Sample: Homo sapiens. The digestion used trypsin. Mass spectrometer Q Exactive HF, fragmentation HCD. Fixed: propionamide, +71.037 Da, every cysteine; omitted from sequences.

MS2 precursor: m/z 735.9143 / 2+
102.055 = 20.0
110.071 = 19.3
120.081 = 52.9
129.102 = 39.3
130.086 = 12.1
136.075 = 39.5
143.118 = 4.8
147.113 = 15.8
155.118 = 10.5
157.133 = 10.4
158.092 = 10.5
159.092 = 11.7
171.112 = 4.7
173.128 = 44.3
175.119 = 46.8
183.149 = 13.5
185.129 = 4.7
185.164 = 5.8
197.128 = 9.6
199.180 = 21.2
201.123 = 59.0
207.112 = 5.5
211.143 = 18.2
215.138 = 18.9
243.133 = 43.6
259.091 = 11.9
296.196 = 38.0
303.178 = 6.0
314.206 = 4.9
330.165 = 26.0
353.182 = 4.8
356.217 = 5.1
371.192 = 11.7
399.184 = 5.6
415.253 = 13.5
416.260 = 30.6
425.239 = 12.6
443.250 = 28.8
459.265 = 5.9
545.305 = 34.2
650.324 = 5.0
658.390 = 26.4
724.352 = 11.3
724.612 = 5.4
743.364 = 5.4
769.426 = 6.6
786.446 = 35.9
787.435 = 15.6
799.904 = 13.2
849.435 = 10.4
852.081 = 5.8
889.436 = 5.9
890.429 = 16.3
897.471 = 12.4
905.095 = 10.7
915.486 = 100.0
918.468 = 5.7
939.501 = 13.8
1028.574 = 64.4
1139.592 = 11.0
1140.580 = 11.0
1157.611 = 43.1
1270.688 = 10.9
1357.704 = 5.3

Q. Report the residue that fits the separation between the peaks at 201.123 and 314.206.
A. With a residue mass of 113.084, leucine or isoleucine (L/I) matches the gap of 113.083.

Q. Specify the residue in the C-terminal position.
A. Arginine (R).

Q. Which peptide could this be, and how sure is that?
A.
1. LSLEIEQLELQR (confidence 99%)

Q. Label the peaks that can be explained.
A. y1+ +R (175.119), y2+ +Q (303.178), y3+ +L (416.260), y4+ +E (545.305), y5+ +L (658.390), y6+ +Q (786.446), y7+ +E (915.486), y8+ +I (1028.574), y9+ +E (1157.611), y10+ +L (1270.688), b2+ +LS (201.123), b3+ +L (314.206), b4+ +E (443.250), y1-NH3+ (158.092), y6-NH3+ (769.426), y7-H2O+ (897.471), y9-H2O+ (1139.592), y9-NH3+ (1140.580), b3-H2O+ (296.196), b4-H2O+ (425.239), a2+ (173.128), a4+ (415.253), int(LE-CO) (215.138), int(LE) (243.133), int(SLE) (330.165), int(IEQ-H2O) (353.182), int(LEI) (356.217), int(IEQ) (371.192), imm E (102.055)